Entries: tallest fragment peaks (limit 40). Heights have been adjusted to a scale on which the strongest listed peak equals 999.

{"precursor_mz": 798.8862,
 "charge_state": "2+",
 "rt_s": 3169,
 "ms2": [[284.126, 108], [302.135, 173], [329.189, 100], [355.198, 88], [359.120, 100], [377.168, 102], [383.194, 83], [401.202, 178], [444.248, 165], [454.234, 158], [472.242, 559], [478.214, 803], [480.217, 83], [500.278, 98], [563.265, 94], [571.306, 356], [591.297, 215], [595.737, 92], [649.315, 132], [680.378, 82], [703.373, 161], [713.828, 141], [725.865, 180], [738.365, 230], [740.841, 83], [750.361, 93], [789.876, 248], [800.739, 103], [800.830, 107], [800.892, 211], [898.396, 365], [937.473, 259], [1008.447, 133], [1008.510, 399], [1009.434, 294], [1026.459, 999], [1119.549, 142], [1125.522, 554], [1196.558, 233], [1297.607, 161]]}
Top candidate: VAETAVQC[+57.0215]FITDDK
Assignment confidence: 99%
Next best: -
Modifications: carbamidomethylation on C8 | Calculated monoisotopic mass: 1595.7501 Da | Matched intensity: 72% | Cleavages seen: 10 of 13 | Measured neutral mass: 1595.758 Da
Identified fragments: 377.168 is y3 | 478.214 is y4 | 591.297 is y5 | 738.365 is y6 | 898.396 is y7 | 1026.459 is y8 | 1125.522 is y9 | 563.265 is y9(2+) | 1196.558 is y10 | 1297.607 is y11 | 713.828 is y12(2+) | 401.202 is b4 | 472.242 is b5 | 571.306 is b6 | 1119.549 is b10 | 1008.447 is y8-H2O | 1009.434 is y8-NH3 | 740.841 is y13-NH3(2+) | 383.194 is b4-H2O | 444.248 is a5 | 789.876 is prec-H2O(2+) | 284.126 is internal AET-H2O | 302.135 is internal AET

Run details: Material from Adineta vaga was analysed. Recorded for this sample: material: whole animal soluble protein extract. Proteolytic enzyme: trypsin. Data were collected on timsTOF Pro.